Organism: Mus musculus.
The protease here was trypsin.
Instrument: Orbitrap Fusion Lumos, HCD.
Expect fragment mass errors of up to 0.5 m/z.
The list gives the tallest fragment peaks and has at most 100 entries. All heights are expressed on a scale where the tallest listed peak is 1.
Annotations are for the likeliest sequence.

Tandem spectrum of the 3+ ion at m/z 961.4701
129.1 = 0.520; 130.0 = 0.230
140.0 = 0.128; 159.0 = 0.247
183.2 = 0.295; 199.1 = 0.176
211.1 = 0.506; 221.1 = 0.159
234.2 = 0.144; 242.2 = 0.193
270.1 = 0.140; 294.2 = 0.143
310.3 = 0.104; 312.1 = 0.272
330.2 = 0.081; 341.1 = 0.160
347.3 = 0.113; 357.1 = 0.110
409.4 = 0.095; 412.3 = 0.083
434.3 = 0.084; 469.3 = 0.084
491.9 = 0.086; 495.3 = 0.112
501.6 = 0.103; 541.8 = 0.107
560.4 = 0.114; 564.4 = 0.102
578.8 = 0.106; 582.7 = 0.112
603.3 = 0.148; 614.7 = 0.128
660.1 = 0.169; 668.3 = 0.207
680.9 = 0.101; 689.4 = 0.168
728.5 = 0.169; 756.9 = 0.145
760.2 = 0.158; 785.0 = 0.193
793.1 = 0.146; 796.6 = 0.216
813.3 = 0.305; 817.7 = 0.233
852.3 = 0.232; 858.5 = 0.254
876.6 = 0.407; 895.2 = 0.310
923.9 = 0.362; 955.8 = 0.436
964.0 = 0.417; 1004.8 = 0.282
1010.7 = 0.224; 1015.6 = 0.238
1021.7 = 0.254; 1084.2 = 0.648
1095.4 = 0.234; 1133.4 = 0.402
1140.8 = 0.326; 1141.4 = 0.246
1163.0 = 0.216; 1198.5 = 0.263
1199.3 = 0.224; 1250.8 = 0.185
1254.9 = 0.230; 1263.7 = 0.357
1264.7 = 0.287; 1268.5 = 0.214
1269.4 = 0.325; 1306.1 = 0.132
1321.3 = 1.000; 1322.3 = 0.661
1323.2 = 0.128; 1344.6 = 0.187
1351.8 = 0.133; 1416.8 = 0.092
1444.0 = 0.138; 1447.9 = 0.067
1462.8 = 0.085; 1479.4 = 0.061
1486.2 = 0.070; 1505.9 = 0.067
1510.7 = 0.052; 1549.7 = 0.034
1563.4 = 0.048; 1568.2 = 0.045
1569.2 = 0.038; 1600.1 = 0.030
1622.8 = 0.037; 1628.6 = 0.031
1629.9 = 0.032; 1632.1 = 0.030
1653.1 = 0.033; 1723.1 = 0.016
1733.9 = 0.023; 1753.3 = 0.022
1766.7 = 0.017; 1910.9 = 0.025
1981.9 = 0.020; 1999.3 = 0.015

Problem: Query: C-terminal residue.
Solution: Lysine (K)

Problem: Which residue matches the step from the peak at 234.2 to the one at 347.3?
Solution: The separation is 113.1, consistent with leucine or isoleucine (L/I) at residue mass 113.1.

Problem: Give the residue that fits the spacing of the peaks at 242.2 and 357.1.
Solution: The gap equals 114.9 and corresponds to aspartate (D), which has a residue mass of 115.0.

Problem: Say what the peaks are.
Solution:
- 234.2: y2
- 347.3: y3
- 689.4: y6
- 1133.4: y9
- 895.2: y15^2
- 1084.2: y18^2
- 1140.8: y19^2
- 1198.5: y20^2
- 1263.7: y21^2
- 1321.3: y22^2
- 923.9: y23^3
- 242.2: b2
- 357.1: b3
- 603.3: b5
- 1462.8: b12
- 1004.8: b17^2
- 813.3: b20^3
- 1268.5: b21^2
- 129.1: y1-H2O
- 330.2: y3-NH3
- 858.5: y7-NH3
- 955.8: parent-H2O^3
- 159.0: imm(W)

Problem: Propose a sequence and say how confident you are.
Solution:
* LKDMDLSQYVIRGDDEEWNEVLSK, secure, 99%